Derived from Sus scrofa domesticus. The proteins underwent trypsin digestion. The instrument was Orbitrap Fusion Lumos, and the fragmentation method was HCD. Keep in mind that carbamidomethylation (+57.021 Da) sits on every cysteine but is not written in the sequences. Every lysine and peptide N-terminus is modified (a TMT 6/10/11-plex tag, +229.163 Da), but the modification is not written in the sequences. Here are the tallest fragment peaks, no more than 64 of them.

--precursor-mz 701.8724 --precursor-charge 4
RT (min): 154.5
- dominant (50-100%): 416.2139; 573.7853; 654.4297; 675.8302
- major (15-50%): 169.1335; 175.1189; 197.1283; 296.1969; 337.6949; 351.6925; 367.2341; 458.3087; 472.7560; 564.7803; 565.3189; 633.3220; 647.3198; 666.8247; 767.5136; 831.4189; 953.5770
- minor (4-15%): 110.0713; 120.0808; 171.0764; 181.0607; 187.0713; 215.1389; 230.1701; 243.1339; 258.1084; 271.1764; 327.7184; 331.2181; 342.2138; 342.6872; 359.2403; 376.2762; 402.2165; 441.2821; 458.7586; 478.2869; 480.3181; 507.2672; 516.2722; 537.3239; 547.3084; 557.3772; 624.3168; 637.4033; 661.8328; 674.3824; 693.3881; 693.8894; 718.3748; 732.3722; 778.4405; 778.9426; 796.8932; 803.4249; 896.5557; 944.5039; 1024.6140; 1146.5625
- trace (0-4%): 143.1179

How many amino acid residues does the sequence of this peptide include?
It has 24 residues.

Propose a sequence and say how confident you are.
{"TFSHELSDFGLESTAGEIPVVAIR": 0.99}

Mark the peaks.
{"110.0713": "H immonium", "120.0808": "F immonium", "169.1335": "internal-PV-28", "175.1189": "y1", "187.0713": "internal-GE", "197.1283": "internal-PV", "215.1389": "internal-EL-28", "230.1701": "tag ion", "243.1339": "internal-EL", "258.1084": "internal-AGE", "271.1764": "y2-17", "296.1969": "internal-PVV", "327.7184": "y6(2+)", "331.2181": "b1", "342.2138": "y3-17", "342.6872": "b4-18(2+)", "351.6925": "b4(2+)", "359.2403": "y3", "367.2341": "internal-PVVA", "416.2139": "b5(2+)", "441.2821": "y4-17", "458.3087": "y4", "472.7560": "b6(2+)", "478.2869": "b2", "480.3181": "internal-PVVAI", "507.2672": "b7-18(2+)", "516.2722": "b7(2+)", "537.3239": "a3", "547.3084": "b3-18", "557.3772": "y5", "564.7803": "b8-18(2+)", "565.3189": "b3", "573.7853": "b8(2+)", "637.4033": "y6-17", "647.3198": "b9(2+)", "654.4297": "y6", "666.8247": "b10-18(2+)", "675.8302": "b10(2+)", "732.3722": "b11(2+)", "767.5136": "y7", "796.8932": "b12(2+)", "803.4249": "a5", "831.4189": "b5", "896.5557": "y8", "944.5039": "b6", "953.5770": "y9", "1024.6140": "y10", "1146.5625": "b8"}

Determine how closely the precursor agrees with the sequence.
The error is +0.3 ppm relative to the theoretical m/z of 701.8722.

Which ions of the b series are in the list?
b1, b2, b3, b4, b5, b6, b7, b8, b9, b10, b11 and b12.

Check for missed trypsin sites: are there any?
No site was missed.